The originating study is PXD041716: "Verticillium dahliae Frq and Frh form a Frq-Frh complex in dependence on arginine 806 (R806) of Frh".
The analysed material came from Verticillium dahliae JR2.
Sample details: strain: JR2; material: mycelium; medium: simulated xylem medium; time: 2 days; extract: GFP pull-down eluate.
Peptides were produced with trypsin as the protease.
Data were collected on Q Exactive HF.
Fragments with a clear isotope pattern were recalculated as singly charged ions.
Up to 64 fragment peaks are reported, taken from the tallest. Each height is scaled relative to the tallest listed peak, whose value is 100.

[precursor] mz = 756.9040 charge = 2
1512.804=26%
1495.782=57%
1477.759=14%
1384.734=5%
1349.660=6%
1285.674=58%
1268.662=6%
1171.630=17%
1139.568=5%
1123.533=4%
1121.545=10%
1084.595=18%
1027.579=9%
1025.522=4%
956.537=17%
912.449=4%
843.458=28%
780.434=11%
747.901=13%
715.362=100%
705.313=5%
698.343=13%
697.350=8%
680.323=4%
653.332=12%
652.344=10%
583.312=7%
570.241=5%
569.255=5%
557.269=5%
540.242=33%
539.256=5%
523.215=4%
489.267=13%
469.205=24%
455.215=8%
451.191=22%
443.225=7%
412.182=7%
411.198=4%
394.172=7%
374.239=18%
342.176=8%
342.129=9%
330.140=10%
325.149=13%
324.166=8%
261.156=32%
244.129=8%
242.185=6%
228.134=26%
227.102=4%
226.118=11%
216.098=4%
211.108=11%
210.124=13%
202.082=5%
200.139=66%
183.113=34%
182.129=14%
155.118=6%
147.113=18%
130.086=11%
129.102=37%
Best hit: QVNSGALKPEDLNK
Chance of being right: 99%
Alternatives: none found
PTMs: none; Chemical formula: C64H109N19O23; Calculated mass: 1511.7944 Da; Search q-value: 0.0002; Residues whose order the peaks leave open: P9-E10
Identified fragments: 129.102 -> y1-H2O, 130.086 -> y1-NH3, 147.113 -> y1, 200.139 -> a2, 202.082 -> internal NS, 210.124 -> b2-H2O, 211.108 -> b2-NH3, 216.098 -> internal SGA, 227.102 -> internal PE, 228.134 -> b2, 242.185 -> internal LK, 244.129 -> y2-NH3, 261.156 -> y2, 324.166 -> b3-H2O, 325.149 -> b3-NH3, 330.140 -> internal NSGA, 342.129 -> internal PED, 342.176 -> b3, 374.239 -> y3, 411.198 -> b4-H2O, 412.182 -> b4-NH3, 455.215 -> internal PEDL, 469.205 -> b5-NH3, 489.267 -> y4, 539.256 -> b6-H2O, 540.242 -> b6-NH3, 557.269 -> b6, 569.255 -> internal PEDLN, 652.344 -> b7-H2O, 697.350 -> y6-H2O, 715.362 -> y6, 747.901 -> p-H2O(2+), 780.434 -> b8-H2O, 843.458 -> y7, 956.537 -> y8, 1027.579 -> y9, 1084.595 -> y10, 1139.568 -> b11, 1171.630 -> y11, 1285.674 -> y12, 1349.660 -> b13-NH3, 1384.734 -> y13, 1512.804 -> p